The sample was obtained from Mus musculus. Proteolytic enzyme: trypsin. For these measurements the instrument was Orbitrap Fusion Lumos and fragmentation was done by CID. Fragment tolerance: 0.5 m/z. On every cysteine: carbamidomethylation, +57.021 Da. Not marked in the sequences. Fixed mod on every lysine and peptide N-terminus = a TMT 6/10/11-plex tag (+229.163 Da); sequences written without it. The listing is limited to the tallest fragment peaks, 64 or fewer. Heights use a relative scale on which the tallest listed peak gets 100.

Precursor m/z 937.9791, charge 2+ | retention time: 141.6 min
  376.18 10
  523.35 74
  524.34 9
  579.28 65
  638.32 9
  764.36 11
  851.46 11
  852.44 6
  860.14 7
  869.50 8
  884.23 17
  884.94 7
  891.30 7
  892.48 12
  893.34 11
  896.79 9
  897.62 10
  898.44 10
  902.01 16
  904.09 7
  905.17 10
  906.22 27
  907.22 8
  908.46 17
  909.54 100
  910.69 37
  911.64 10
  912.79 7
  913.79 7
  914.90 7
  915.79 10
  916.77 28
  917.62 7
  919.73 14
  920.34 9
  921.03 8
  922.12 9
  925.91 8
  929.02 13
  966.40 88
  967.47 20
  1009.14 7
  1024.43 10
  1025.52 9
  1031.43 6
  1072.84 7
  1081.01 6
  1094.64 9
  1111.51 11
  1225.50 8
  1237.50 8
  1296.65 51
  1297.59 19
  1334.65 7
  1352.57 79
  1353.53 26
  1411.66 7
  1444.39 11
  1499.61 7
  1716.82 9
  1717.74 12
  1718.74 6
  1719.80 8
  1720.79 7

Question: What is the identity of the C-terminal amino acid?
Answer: K, that is, lysine.

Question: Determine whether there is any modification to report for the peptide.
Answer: No, nothing to report.

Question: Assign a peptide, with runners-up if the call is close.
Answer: SFDANSDGTLDFK (near certain)

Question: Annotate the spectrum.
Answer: 376.18 y1, 523.35 y2, 524.34 y2 M+1, 579.28 b3, 638.32 y3, 764.36 b5, 851.46 b6, 852.44 y5, 892.48 y6-17, 909.54 y6, 910.69 y6 M+1, 929.02 prec-18^2+, 966.40 b7, 967.47 b7 M+1, 1024.43 y7, 1094.64 y8-17, 1111.51 y8, 1225.50 y9, 1237.50 b10, 1296.65 y10, 1297.59 y10 M+1, 1334.65 b11-18, 1352.57 b11, 1353.53 b11 M+1, 1411.66 y11, 1499.61 b12

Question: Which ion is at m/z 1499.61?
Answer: The peak at m/z 1499.61 comes from b12, that is, the first 12 residues (SFDANSDGTLDF), charge 1+.

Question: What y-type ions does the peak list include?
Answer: y1, y2, y3, y5, y6, y7, y8, y9, y10 and y11.

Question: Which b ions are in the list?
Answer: b3, b5, b6, b7, b10, b11 and b12.

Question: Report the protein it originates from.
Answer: Recoverin (Rcvrn, P34057), residues 72 to 84.